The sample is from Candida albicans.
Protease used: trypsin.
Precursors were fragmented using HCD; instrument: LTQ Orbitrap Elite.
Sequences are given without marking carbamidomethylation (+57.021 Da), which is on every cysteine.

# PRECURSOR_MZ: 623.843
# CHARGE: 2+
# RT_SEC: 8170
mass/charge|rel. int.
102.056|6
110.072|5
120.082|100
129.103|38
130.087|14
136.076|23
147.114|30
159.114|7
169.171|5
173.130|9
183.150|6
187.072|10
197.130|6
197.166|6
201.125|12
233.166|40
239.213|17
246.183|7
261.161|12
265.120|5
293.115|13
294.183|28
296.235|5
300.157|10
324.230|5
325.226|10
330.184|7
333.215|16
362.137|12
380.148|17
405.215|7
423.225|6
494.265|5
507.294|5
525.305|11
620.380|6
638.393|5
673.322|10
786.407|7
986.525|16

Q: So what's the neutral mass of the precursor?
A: Multiplying (m/z − 1.00728) by 2 gives a neutral mass of 1245.671 Da.

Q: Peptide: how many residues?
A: It has 10 residues.

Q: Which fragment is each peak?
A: 147.114 y1 +K; 294.183 y2 +F; 423.225 y3 +E; 673.322 y5 +SY; 786.407 y6 +L; 986.525 y8 +SL; 261.161 b2 +FL; 129.103 y1-H2O; 130.087 y1-NH3; 405.215 y3-H2O; 330.184 b3-H2O; 233.166 a2; 173.130 internal LS-CO; 201.125 internal LS; 265.120 internal YE-CO; 293.115 internal YE; 362.137 internal SYE-H2O; 380.148 internal SYE; 102.056 imm E; 120.082 imm F; 136.076 imm Y

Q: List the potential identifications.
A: FLSLLSYEFK, probability 99%

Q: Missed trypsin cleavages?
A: No site was missed.

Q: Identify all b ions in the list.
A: b2.